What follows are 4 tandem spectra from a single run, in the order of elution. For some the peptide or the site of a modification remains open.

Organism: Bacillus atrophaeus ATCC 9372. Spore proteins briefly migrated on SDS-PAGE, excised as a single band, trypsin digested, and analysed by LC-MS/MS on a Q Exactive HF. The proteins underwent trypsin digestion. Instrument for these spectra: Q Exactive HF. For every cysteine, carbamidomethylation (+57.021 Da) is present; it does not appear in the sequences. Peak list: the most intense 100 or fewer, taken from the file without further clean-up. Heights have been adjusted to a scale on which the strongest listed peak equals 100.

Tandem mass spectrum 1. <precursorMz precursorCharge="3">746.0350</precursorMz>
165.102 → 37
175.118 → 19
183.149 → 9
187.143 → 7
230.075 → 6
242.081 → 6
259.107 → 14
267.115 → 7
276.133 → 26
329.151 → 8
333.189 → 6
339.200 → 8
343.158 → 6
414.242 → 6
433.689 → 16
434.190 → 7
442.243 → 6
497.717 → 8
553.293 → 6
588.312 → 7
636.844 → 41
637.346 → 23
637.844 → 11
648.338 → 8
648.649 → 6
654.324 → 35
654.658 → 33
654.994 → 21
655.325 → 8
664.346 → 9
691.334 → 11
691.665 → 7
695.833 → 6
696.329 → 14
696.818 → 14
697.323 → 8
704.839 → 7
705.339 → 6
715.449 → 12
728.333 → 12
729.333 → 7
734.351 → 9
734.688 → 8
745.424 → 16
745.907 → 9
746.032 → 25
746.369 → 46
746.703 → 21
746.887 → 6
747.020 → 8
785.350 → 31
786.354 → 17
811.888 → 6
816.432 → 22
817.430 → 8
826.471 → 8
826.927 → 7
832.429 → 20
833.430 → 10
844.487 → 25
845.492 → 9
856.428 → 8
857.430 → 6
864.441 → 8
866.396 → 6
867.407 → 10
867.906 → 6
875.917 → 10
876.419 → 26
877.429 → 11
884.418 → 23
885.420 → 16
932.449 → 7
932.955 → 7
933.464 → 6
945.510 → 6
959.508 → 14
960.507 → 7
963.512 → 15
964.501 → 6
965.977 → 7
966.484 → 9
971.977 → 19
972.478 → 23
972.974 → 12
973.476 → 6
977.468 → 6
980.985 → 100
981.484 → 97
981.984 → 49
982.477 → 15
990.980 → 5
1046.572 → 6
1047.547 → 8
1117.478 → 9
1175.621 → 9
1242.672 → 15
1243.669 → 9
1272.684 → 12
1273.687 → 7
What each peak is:
- 980.985: y(17)++
- 981.484: y(17)++ iso1
- 981.984: y(17)++ iso2
- 746.369: parent+++ iso1
- 654.324: y(17)+++
- 654.658: y(17)+++ iso1
- 276.133: b(2)+
- 746.032: parent+++
- 844.487: y(7)+
- 972.478: y(17)-H2O++ iso1
- 746.703: parent+++ iso2
- 654.994: y(17)+++ iso2
- 971.977: y(17)-H2O++
- 175.118: y(1)+
- 1242.672: y(11)+
- 982.477: y(17)++ iso3
- 259.107: b(2)-NH3+
- 959.508: y(8)+
- 715.449: y(6)+
- 972.974: y(17)-H2O++ iso2
- 867.407: y(15)-NH3++
- 875.917: y(15)++
- 1243.669: y(11)+ iso1
- 845.492: y(7)+ iso1
- 339.200: internal-QPI
- 826.471: y(7)-H2O+
- 655.325: y(17)+++ iso3
- 932.955: y(16)++ iso1
- 960.507: y(8)+ iso1
- 932.449: y(16)++
- 973.476: y(17)-H2O++ iso3
- 867.906: y(15)-NH3++ iso1
- 414.242: y(7)-NH3++
- 933.464: y(16)++ iso2
- 811.888: y(14)++
Sequence: FQPIQVDQPSVDESVQILR, carrying a calcium ion in place of two protons (+37.947 Da) at an undetermined site (0.90)

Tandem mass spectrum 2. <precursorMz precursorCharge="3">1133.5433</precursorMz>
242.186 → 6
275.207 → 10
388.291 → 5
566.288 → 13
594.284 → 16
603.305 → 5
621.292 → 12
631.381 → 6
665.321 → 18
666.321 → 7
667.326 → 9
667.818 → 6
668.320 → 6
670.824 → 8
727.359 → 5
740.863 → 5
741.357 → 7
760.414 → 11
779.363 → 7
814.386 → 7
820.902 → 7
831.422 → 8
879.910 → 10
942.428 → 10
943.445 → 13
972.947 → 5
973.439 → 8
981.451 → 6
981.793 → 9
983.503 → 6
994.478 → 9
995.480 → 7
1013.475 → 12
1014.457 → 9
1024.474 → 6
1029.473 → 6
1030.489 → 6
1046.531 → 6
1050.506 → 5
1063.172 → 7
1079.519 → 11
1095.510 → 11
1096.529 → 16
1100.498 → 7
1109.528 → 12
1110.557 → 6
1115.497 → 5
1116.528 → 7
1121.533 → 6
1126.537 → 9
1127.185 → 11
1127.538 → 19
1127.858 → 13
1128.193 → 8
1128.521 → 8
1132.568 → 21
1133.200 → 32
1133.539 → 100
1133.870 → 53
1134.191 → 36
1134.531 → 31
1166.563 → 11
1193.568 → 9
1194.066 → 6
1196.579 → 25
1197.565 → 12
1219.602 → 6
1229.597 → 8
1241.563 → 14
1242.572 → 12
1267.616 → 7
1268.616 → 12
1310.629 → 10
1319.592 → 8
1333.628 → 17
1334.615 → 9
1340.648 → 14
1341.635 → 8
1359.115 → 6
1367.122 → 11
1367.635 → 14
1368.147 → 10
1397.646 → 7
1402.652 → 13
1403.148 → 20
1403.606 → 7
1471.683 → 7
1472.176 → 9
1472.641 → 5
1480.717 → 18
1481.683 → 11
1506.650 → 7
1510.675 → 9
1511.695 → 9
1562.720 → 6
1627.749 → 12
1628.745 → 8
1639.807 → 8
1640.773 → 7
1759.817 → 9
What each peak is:
- 1133.539: parent+++ iso1
- 1133.870: parent+++ iso2
- 1133.200: parent+++
- 1196.579: y(10)+
- 1403.148: y(24)++ iso1
- 1127.538: parent-NH3+++
- 1480.717: y(12)+
- 665.321: b(6)+
- 1333.628: y(11)+
- 594.284: b(5)+
- 1241.563: b(11)+
- 1367.635: y(23)++ iso1
- 1340.648: b(12)+
- 566.288: a(5)+
- 1402.652: y(24)++
- 1627.749: y(13)+
- 1013.475: b(9)+
- 1242.572: b(11)+ iso1
- 1109.528: y(9)+
- 621.292: b(11)++
- 1367.122: y(23)++
- 760.414: y(6)+
- 1127.185: parent-H2O+++
- 275.207: y(2)+
- 942.428: b(8)+
- 1368.147: y(23)++ iso2
- 879.910: y(14)++
- 1126.537: b(10)+
- 667.326: y(11)++
- 1628.745: y(13)+ iso1
- 1639.807: b(15)+
- 1319.592: b(23)++
- 670.824: b(12)++
- 814.386: y(13)++
- 1640.773: y(28)-H2O++
- 779.363: b(7)+
- 666.321: b(6)+ iso1
- 631.381: y(5)+
- 1219.602: y(21)-H2O++
- 242.186: internal-LK
- 1029.473: y(17)++
- 1024.474: b(18)-NH3++
- 388.291: y(3)+
- 972.947: y(16)++
- 740.863: y(12)++
- 727.359: b(13)++
Sequence: VLDEHANYALDVLADMFFHSSFDENELKK picked at isotope +1 (0.99)
Calculated monoisotopic mass: 3396.5973 Da

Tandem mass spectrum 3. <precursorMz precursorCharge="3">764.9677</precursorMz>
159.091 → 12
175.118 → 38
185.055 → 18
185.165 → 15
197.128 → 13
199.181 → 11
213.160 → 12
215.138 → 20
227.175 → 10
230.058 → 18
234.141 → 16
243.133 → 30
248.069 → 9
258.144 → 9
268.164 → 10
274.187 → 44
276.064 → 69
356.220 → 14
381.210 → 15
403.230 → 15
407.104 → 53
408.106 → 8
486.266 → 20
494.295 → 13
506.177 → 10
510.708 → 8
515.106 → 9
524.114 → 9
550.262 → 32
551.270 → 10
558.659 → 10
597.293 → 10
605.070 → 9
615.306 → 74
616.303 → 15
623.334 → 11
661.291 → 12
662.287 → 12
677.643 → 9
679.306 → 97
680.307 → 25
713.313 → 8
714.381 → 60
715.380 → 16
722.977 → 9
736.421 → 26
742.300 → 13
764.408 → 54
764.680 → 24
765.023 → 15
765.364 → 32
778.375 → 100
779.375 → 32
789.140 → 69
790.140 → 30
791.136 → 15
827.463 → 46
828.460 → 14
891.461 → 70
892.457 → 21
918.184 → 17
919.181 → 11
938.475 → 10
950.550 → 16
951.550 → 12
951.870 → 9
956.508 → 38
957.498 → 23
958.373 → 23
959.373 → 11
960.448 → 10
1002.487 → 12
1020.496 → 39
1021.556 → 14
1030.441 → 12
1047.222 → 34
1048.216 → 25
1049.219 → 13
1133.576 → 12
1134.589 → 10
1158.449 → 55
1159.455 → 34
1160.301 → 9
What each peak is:
- 778.375: y(6)+
- 679.306: y(5)+
- 615.306: y(5)-CH4SO+
- 891.461: y(7)+
- 276.064: b(2)+
- 789.140: b(6)+
- 714.381: y(6)-CH4SO+
- 407.104: b(3)+
- 827.463: y(7)-CH4SO+
- 274.187: y(2)+
- 1020.496: y(8)+
- 175.118: y(1)+
- 956.508: y(8)-CH4SO+
- 1047.222: b(8)+
- 779.375: y(6)+ iso1
- 550.262: y(4)+
- 790.140: b(6)+ iso1
- 243.133: internal-EL
- 680.307: y(5)+ iso1
- 892.457: y(7)+ iso1
- 486.266: y(4)-CH4SO+
- 215.138: internal-EL-CO
- 918.184: b(7)+
- 715.380: y(6)-CH4SO+ iso1
- 403.230: y(3)+
- 185.165: internal-LV-CO
- 356.220: internal-ELL
- 828.460: y(7)-CH4SO+ iso1
- 213.160: internal-LV
- 662.287: y(5)-NH3+
- 661.291: y(5)-H2O+
- 1133.576: y(9)+
- 1002.487: y(8)-H2O+
- 919.181: b(7)+ iso1
- 199.181: internal-LL-CO
- 551.270: y(4)+ iso1
- 506.177: b(4)+
- 227.175: internal-LL
- 1160.301: b(9)+
- 248.069: a(2)+
- 408.106: b(3)+ iso1
Sequence: CDMVDDEELLELVEM[+15.9949]EVR with an iron(III) ion in place of three protons (+52.911 Da); the site is not settled (0.90)

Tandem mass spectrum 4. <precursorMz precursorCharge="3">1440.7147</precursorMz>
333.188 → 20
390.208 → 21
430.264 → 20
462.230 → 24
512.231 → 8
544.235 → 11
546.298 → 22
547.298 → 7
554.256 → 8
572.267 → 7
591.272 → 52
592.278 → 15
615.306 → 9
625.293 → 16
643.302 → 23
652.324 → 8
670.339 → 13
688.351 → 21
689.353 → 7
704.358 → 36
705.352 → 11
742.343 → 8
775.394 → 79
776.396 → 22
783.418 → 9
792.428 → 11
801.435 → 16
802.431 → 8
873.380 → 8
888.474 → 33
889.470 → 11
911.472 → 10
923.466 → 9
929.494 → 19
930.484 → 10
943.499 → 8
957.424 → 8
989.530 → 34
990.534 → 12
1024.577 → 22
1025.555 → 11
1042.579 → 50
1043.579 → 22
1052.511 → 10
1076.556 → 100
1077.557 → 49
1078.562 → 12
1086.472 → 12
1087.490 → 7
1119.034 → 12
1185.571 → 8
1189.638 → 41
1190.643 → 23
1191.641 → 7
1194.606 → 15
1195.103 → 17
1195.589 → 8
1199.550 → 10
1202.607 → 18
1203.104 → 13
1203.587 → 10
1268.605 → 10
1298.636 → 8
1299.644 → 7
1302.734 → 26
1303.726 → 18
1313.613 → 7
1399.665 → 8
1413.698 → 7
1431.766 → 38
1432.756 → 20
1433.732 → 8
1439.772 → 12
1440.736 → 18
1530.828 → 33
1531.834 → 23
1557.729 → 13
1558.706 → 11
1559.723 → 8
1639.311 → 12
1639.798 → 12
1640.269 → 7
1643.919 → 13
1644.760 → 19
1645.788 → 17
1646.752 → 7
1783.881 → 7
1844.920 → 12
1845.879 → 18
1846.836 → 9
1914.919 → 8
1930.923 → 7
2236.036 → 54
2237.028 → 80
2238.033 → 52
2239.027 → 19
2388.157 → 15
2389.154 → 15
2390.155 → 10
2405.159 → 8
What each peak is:
- 1076.556: y(10)+
- 775.394: y(7)+
- 591.272: y(5)+
- 1042.579: b(10)+
- 1077.557: y(10)+ iso1
- 1189.638: y(11)+
- 1431.766: y(13)+
- 704.358: y(6)+
- 989.530: y(9)+
- 888.474: y(8)+
- 1530.828: y(14)+
- 1302.734: y(12)+
- 462.230: y(4)+
- 1190.643: y(11)+ iso1
- 1531.834: y(14)+ iso1
- 776.396: y(7)+ iso1
- 1043.579: b(10)+ iso1
- 1024.577: b(10)-H2O+
- 688.351: b(7)+
- 333.188: y(3)+
- 929.494: b(9)+
- 1303.726: y(12)+ iso1
- 1195.103: y(22)++ iso1
- 801.435: b(8)+
- 1194.606: y(22)++
- 2388.157: y(22)+
- 592.278: y(5)+ iso1
- 2389.154: y(22)+ iso1
- 670.339: b(7)-H2O+
- 1643.919: y(15)+
- 990.534: y(9)+ iso1
- 1078.562: y(10)+ iso2
- 889.470: y(8)+ iso1
- 1025.555: b(10)-NH3+
- 2390.155: y(22)+ iso2
- 911.472: b(9)-H2O+
- 783.418: b(8)-H2O+
- 802.431: b(8)+ iso1
- 512.231: internal-PEGVE
- 943.499: y(17)-H2O++
- 1930.923: b(18)+
- 689.353: b(7)+ iso1
- 1191.641: y(11)+ iso2
Sequence: TTDVTGIIQLPEGVEMVM[+15.9949]PGDNTEMIVELISTIAIEEGTR picked at isotope +2 (0.35); alternatively TTDVTGIIQLPEGVEM[+15.9949]VMPGDNTEMIVELISTIAIEEGTR picked at isotope +2 (0.35); alternatively TTDVTGIIQLPEGVEMVMPGDNTEM[+15.9949]IVELISTIAIEEGTR picked at isotope +2 (0.20); alternatively TTDVTGIIQLPEGVEMVMPGDN[+0.9840]TEM[+15.9949]IVELISTIAIEEGTR picked at isotope +1 (0.10)